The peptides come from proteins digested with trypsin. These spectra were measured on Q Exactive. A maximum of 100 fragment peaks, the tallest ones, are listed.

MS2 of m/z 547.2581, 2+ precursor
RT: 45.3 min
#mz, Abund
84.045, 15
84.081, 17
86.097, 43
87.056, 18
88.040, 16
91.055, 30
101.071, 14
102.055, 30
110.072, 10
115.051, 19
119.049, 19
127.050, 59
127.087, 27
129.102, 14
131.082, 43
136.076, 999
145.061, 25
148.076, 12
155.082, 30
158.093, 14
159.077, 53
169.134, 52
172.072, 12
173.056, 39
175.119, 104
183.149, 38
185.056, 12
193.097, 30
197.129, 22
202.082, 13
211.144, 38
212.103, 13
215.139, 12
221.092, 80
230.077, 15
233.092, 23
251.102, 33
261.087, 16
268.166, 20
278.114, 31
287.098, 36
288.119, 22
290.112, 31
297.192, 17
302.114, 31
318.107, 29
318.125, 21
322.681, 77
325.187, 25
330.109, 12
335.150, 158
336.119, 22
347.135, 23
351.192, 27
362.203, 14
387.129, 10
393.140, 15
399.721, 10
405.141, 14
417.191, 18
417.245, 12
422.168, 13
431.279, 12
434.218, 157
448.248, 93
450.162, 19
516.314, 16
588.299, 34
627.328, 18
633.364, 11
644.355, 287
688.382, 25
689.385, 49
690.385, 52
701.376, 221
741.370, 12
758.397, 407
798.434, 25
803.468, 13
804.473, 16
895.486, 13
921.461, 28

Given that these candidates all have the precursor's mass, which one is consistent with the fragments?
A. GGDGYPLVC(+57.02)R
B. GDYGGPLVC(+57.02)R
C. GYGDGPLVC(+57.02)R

Choice B (GDYGGPLVC(+57.02)R). Matched b and y ions: 9 for A, 13 for B and 11 for C.

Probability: 0.99
Fragment annotation:
Imm-L/I 86.10
int. GG-CO 87.06
Imm-D 88.04
int. GG 115.05
int. GP-CO 127.09
Imm-Y 136.08
a2 145.06
int. GP 155.08
y1-NH3 158.09
b2 173.06
y1 175.12
int. PL-CO 183.15
int. YG-CO 193.10
int. PL 211.14
int. GGP 212.10
int. YG 221.09
int. GPL 268.17
int. YGG 278.11
b3-H2O 318.11
y2-NH3 318.13
y5++ 322.68
int. GGPL 325.19
y2 335.15
b3 336.12
y6++ 351.19
b4 393.14
y3-NH3 417.19
a5 422.17
y3 434.22
b5 450.16
y5-NH3 627.33
y5 644.36
y6 701.38
y7 758.40
y8 921.46